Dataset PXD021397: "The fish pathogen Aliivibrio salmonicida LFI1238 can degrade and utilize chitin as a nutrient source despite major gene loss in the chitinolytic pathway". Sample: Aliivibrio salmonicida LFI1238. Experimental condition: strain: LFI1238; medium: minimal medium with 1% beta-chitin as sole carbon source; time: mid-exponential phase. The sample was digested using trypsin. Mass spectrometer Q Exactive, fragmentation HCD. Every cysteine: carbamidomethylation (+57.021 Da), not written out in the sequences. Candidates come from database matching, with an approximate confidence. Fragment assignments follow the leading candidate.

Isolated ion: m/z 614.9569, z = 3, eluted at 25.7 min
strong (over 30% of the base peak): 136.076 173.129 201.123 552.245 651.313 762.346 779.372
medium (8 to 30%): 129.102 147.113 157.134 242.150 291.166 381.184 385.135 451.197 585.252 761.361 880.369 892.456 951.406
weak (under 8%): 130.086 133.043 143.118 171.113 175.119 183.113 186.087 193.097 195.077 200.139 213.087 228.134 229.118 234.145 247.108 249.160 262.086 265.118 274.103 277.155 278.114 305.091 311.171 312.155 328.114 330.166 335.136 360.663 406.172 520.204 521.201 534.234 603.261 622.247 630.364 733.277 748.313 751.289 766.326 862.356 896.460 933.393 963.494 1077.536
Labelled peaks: 129.10 y1-H2O | 130.09 y1-NH3 | 133.04 imm C(cam) | 136.08 imm Y | 147.11 y1 | 173.13 a2 | 183.11 b2-H2O | 186.09 NA internal | 200.14 QV-CO internal | 201.12 b2 | 228.13 QV internal | 229.12 VE internal | 234.15 y2 | 242.15 IQ internal | 262.09 TC internal | 274.10 TDG internal | 278.11 YN internal | 291.17 y3 | 305.09 CGS internal | 312.16 b3-H2O | 330.17 b3 | 335.14 GYN internal | 381.18 y7-H2O^2+ | 406.17 GYNA internal | 451.20 y4 | 534.23 y5-H2O | 552.25 y5 | 585.25 b6-H2O | 603.26 b6 | 651.31 y6 | 748.31 b7-H2O | 761.36 y7-H2O | 762.35 y7-NH3 | 766.33 b7 | 779.37 y7 | 862.36 b8-H2O | 880.37 b8 | 892.46 y8 | 933.39 b9-H2O | 951.41 b9 | 963.49 y9 | 1077.54 y10
Match: TVETDGYNAIQVTCGSK (near certain)
Modifications: only the fixed ones
Chemical formula: C76H123N21O30S
Monoisotopic mass: 1841.8465 Da
Mass error: +1.3 ppm
Cleavages seen: 13 of 16
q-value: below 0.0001
Protein match: Large ribosomal subunit protein uL3 (rplC, B6EPS5)
Organism: Aliivibrio salmonicida
Residues the ladder does not order: T1-V2, T4-G6